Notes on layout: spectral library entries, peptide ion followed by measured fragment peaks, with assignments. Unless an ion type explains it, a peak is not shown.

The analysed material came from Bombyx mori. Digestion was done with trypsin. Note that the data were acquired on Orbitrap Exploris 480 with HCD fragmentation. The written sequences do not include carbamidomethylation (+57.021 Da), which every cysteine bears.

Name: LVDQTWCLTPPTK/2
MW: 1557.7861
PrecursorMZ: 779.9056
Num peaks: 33
159.093 5 W immonium
185.166 47 a2+
195.114 2 int PP
199.109 2 int TP
212.105 2 int QT-H2O
213.161 17 b2+
215.141 2 int LT
230.116 2 int QT
244.095 9 int DQ
248.162 3 y2+
288.137 2 int TW
296.163 3 int TPP
327.132 5 int DQT-H2O
328.189 6 b3+
345.144 6 int DQT
345.216 15 y3+
347.120 2 int WC
375.171 2 int CLT
424.259 6 y4-H2O+
442.269 100 y4+
456.250 2 b4+
525.311 2 y5-H2O+
543.321 10 y5+
557.298 2 b5+
561.253 2 int TWCL
816.434 17 y7+
1002.515 17 y8+
1103.563 12 y9+
1214.594 3 b10+
1231.616 3 y10+
1328.650 2 y11-H2O+
1329.632 2 y11-NH3+
1346.652 15 y11+
Chance of being right: 0.99

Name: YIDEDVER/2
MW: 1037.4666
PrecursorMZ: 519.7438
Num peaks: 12
136.077 100 Y immonium
175.120 8 y1+
249.161 32 a2+
277.157 3 b2+
287.137 2 y2-NH3+
304.163 2 y2+
360.105 3 int DED
403.233 7 y3+
647.303 8 y5+
745.308 1 y6-NH3+
762.332 39 y6+
875.417 7 y7+
Chance of being right: 0.99

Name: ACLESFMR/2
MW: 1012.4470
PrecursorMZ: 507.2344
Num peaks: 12
120.082 24 F immonium
158.094 12 y1-NH3+
175.120 68 y1+
204.082 28 a2+
232.077 54 b2+
289.135 11 y2-NH3+
312.158 9 int LES-H2O
330.168 11 int LES
540.265 51 y4+
651.299 11 y5-H2O+
669.307 68 y5+
782.392 100 y6+
Chance of being right: 0.99

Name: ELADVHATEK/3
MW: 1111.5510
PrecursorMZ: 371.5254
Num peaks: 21
129.103 100 y1-H2O+
130.087 75 y1-NH3+
147.114 96 y1+
215.140 51 a2+
225.125 20 b2-H2O+
258.147 19 y2-H2O+
276.158 13 y2+
293.155 78 y5++
342.690 43 y6++
352.165 22 int DVH
377.205 36 y3+
400.201 37 y7++
423.202 30 int ADVH
430.232 17 y4-H2O+
435.722 50 y8++
439.197 20 int HATE
448.243 72 y4+
567.292 20 y5-H2O+
585.303 89 y5+
684.373 23 y6+
799.399 18 y7+
Chance of being right: 0.99

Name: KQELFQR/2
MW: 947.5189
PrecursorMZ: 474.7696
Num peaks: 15
101.072 17 Q immonium
101.108 8 a1+
102.056 7 E immonium
112.088 6 R-NH3 immonium
120.082 23 F immonium
158.094 9 y1-NH3+
175.120 100 y1+
240.135 9 b2-NH3+
450.249 10 y3+
466.258 6 precursor-NH3++
563.334 20 y4+
692.378 49 y5+
802.428 6 y6-H2O+
803.414 17 y6-NH3+
820.437 57 y6+
Chance of being right: 0.99